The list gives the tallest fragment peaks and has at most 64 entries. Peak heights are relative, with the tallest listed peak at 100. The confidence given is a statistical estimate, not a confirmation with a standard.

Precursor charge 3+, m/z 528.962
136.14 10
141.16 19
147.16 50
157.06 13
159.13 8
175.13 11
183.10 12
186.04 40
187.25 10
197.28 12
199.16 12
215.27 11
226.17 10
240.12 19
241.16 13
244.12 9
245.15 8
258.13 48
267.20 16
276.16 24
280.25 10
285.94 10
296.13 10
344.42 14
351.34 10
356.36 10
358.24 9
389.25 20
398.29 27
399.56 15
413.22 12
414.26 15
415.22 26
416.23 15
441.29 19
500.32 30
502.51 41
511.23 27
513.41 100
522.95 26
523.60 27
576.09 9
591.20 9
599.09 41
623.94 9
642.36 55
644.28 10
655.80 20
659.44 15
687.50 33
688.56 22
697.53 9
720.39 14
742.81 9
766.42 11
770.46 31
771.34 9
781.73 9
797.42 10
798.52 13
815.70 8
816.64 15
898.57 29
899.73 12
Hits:
- RQIDEQQK(cam)LLEK (75%)
Peak assignments:
y1 147.16
y2 276.16
y3 389.25
y4 502.51
y5 687.50
y5++ 344.42
b3 398.29
b4 513.41
b5 642.36
b6 770.46
b7 898.57
b9++ 599.09
b2-H2O 267.20
b6 isotope 771.34
b7 isotope 899.73

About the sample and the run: Sample source (organism): Homo sapiens. Enzyme used for proteolysis: trypsin. The spectra were recorded on Orbitrap Fusion Lumos. Fragment tolerance: 0.5 m/z.